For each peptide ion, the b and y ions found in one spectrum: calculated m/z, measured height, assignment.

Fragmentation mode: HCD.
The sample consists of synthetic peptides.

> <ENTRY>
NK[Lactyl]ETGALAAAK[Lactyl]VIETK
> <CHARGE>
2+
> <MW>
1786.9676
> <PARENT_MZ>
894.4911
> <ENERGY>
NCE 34
#	m/z (Th)	INTENSITY	annotation
1	147.113	39	y1
2	248.160	46	y2
3	315.166	100	b2
4	377.203	14	y3
5	444.209	32	b3
6	490.287	27	y4
7	589.356	17	y5
8	789.472	17	y6
9	931.546	22	y8
10	1199.627	12	b11
11	1243.726	15	y12

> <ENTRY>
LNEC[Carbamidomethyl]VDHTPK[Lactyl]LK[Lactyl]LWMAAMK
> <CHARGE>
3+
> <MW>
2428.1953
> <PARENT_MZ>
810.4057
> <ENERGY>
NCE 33
#	m/z (Th)	INTENSITY	annotation
1	147.113	40	y1
2	175.099	3	y3++
3	228.134	68	b2
4	276.138	4	y5++
5	278.153	48	y2
6	349.190	40	y3
7	357.177	26	b3
8	420.228	43	y4
9	551.268	50	y5
10	730.904	21	y11++
11	737.347	100	y6
12	781.428	5	y12++
13	849.957	7	y13++
14	850.431	80	y7
15	957.005	6	y15++
16	1050.547	51	y8
17	1066.462	8	b9
18	1163.632	40	y9
19	1460.800	69	y11
20	1561.848	16	y12

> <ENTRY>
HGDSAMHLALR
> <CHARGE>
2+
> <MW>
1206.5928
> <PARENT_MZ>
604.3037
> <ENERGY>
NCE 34
#	m/z (Th)	INTENSITY	annotation
1	175.119	34	y1
2	195.088	37	b2
3	288.203	7	y2
4	305.195	2	y5++
5	310.115	14	b3
6	359.240	10	y3
7	368.645	3	b7++
8	370.715	1	y6++
9	397.147	3	b4
10	406.234	1	y7++
11	425.187	7	b8++
12	449.750	3	y8++
13	460.706	6	b9++
14	468.184	5	b5
15	472.324	9	y4
16	517.248	1	b10++
17	535.774	9	y10++
18	599.224	10	b6
19	609.383	16	y5
20	736.283	4	b7
21	740.424	13	y6
22	811.461	11	y7
23	849.367	3	b8
24	898.493	35	y8
25	920.404	6	b9
26	1013.520	36	y9
27	1033.488	3	b10
28	1070.541	100	y10

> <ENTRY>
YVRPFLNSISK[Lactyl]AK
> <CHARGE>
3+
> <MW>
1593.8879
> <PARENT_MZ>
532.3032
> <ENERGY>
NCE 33
#	m/z (Th)	INTENSITY	annotation
1	147.113	17	y1
2	218.150	17	y2
3	263.139	5	b2
4	309.695	2	y5++
5	388.726	4	b6++
6	418.266	15	y3
7	419.240	14	b3
8	445.748	3	b7++
9	489.264	16	b8++
10	505.298	100	y4
11	618.382	21	y5
12	663.361	46	b5
13	666.885	8	y11++
14	689.380	29	b11++
15	705.414	20	y6
16	776.445	29	b6
17	819.457	16	y7
18	890.488	20	b7
19	977.520	13	b8

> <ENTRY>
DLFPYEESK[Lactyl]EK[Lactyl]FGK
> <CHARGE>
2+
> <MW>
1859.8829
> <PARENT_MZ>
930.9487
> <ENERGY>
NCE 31
#	m/z (Th)	INTENSITY	annotation
1	147.113	21	y1
2	204.134	49	y2
3	229.118	100	b2
4	351.203	41	y3
5	376.187	14	b3
6	473.239	4	b4
7	484.258	2	y7++
8	551.319	39	y4
9	591.272	3	b9++
10	636.303	1	b5
11	680.361	22	y5
12	694.833	12	y10++
13	743.359	93	y11++
14	816.893	18	y12++
15	829.385	1	b12++
16	880.477	14	y6
17	967.509	36	y7
18	1096.552	35	y8
19	1225.595	59	y9
20	1388.658	31	y10
21	1485.711	51	y11
22	1632.779	3	y12

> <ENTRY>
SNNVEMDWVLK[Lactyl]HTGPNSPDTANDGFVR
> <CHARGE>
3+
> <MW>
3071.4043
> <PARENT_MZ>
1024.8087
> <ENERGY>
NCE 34
#	m/z (Th)	INTENSITY	annotation
1	175.119	32	y1
2	202.082	100	b2
3	274.187	7	y2
4	316.125	64	b3
5	415.194	26	b4
6	478.277	78	y4
7	544.236	9	b5
8	593.304	11	y5
9	707.347	9	y6
10	774.358	5	y15++
11	778.384	10	y7
12	842.887	25	y16++
13	879.432	47	y8
14	942.945	10	y17++
15	994.459	11	y9
16	999.487	13	y18++
17	1049.022	7	y19++
18	1091.512	51	y10
19	1142.061	12	y20++
20	1178.544	16	y11
21	1199.575	8	y21++
22	1265.095	15	y22++
23	1292.587	5	y12
24	1329.616	17	y23++
25	1389.639	29	y13
26	1446.661	56	y14
27	1547.708	33	y15
28	1684.767	18	y16
29	1884.883	6	y17

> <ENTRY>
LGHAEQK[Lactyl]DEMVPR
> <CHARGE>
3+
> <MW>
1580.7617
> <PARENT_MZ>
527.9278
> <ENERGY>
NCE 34
#	m/z (Th)	INTENSITY	annotation
1	136.589	2	y2++
2	171.113	3	b2
3	175.119	32	y1
4	272.172	84	y2
5	308.172	34	b3
6	371.240	50	y3
7	379.209	25	b4
8	418.717	6	b7++
9	476.230	10	b8++
10	502.281	95	y4
11	508.251	32	b5
12	540.751	3	b9++
13	631.323	80	y5
14	636.310	61	b6
15	746.350	100	y6
16	836.426	10	b7
17	946.466	13	y7
18	951.453	17	b8
19	1080.496	11	b9
20	1211.536	4	b10

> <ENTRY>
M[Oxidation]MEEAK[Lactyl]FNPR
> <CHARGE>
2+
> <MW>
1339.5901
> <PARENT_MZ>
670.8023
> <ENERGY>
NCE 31
#	m/z (Th)	INTENSITY	annotation
1	175.119	36	y1
2	272.172	45	y2
3	279.083	100	b2
4	386.215	66	y3
5	408.126	28	b3
6	467.243	10	y7++
7	533.283	56	y4
8	537.168	7	b4
9	733.399	72	y5
10	804.436	97	y6
11	933.479	72	y7
12	1062.521	72	y8
13	1193.562	33	y9